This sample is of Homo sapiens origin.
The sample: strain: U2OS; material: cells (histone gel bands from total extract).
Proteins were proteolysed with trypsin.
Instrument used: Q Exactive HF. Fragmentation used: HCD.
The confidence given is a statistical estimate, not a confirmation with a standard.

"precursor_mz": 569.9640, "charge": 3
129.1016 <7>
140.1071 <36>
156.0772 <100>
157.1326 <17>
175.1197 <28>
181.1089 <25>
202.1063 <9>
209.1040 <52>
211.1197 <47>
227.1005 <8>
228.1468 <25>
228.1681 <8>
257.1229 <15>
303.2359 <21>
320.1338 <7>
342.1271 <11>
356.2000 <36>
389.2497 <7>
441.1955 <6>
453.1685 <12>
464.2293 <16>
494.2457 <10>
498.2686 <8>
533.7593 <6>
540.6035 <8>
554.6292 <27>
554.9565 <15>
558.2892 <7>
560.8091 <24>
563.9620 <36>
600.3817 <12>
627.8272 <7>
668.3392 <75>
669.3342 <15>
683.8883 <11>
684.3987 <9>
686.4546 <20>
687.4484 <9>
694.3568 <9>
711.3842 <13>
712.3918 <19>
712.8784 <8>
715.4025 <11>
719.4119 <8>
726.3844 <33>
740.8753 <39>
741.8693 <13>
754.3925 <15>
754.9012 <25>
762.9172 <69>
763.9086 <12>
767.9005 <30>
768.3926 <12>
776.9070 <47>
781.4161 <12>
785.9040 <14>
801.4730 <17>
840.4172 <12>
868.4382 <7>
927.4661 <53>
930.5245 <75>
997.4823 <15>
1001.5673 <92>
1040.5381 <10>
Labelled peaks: 156.0772 (y1) | 257.1229 (y2) | 498.2686 (y4) | 711.3842 (y6) | 356.2000 (y6 2+) | 840.4172 (y7) | 927.4661 (y8) | 464.2293 (y8 2+) | 1040.5381 (y9) | 627.8272 (y11 2+) | 740.8753 (y13 2+) | 228.1468 (b2) | 668.3392 (b6) | 781.4161 (b7) | 868.4382 (b8) | 997.4823 (b9) | 726.3844 (b13 2+) | 776.9070 (b14 2+) | 694.3568 (y6-NH3) | 211.1197 (b2-NH3) | 767.9005 (b14-H2O 2+) | 768.3926 (b14-NH3 2+) | 563.9620 (precursor-H2O 3+) | 227.1005 (internal PE) | 342.1271 (internal PED) | 441.1955 (internal PEDV)
Top hit: ARPEDVISEGRGK(prop)TH - highly likely
Monoisotopic mass: 1706.8700 Da | Precursor error: +0.1 ppm | Share of listed intensity explained: 47% | Bond coverage: 9 of 14 | Neutral mass: 1706.870 Da | Order not shown by the fragments: A1-R2, P3-E4, D5-V6, G10-R11, G12-K13